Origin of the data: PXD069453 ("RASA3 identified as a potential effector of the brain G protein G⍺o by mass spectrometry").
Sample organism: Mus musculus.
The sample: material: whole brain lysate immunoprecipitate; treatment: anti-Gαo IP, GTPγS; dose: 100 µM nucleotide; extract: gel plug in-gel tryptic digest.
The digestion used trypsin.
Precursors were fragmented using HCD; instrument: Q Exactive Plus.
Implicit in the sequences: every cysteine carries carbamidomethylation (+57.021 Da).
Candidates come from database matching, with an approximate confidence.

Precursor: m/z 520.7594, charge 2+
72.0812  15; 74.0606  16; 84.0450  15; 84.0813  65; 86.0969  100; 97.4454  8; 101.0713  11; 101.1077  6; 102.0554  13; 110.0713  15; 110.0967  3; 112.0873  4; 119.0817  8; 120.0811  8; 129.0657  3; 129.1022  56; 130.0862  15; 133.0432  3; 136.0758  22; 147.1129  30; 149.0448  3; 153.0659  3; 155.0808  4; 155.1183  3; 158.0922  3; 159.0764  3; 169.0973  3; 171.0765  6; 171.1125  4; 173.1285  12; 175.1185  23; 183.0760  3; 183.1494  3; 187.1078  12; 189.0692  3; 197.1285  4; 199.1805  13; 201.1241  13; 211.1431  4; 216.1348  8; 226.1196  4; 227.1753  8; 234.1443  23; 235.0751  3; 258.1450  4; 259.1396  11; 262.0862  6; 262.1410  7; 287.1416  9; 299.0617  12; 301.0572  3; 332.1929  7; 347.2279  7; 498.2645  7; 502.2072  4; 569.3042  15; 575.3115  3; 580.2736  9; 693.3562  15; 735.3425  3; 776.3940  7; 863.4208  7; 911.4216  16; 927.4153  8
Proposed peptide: LSM(+15.99)INTMSK
Match confidence: 99%
Formula: C42H77N11O15S2 | Monoisotopic mass: 1039.5042 Da | Mass error: +0.0 ppm | Backbone bonds with an ion: 6 of 8 | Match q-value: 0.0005 | Protein match: Endophilin-A1 (Sh3gl2, Q62420) | Residues whose order the peaks leave open: N5-M7
Peaks accounted for:
72.0812  15 none; 74.0606  16 imm. T; 84.0450  15 none; 84.0813  65 imm. K-NH3; 86.0969  100 imm. L/I; 97.4454  8 none; 101.0713  11 none; 101.1077  6 imm. K; 102.0554  13 none; 110.0713  15 none; 110.0967  3 none; 112.0873  4 none; 119.0817  8 none; 120.0811  8 none; 129.0657  3 none; 129.1022  56 y1-H2O; 130.0862  15 y1-NH3; 133.0432  3 none; 136.0758  22 none; 147.1129  30 y1; 149.0448  3 none; 153.0659  3 none; 155.0808  4 none; 155.1183  3 none; 158.0922  3 none; 159.0764  3 none; 169.0973  3 none; 171.0765  6 none; 171.1125  4 none; 173.1285  12 a2; 175.1185  23 none; 183.0760  3 none; 183.1494  3 none; 187.1078  12 none; 189.0692  3 none; 197.1285  4 none; 199.1805  13 none; 201.1241  13 b2; 211.1431  4 none; 216.1348  8 y2-H2O; 226.1196  4 none; 227.1753  8 none; 234.1443  23 y2; 235.0751  3 none; 258.1450  4 none; 259.1396  11 none; 262.0862  6 none; 262.1410  7 none; 287.1416  9 none; 299.0617  12 none; 301.0572  3 none; 332.1929  7 none; 347.2279  7 none; 498.2645  7 none; 502.2072  4 none; 569.3042  15 none; 575.3115  3 none; 580.2736  9 y5; 693.3562  15 y6; 735.3425  3 none; 776.3940  7 y7-CH4SO; 863.4208  7 y8-CH4SO; 911.4216  16 none; 927.4153  8 y8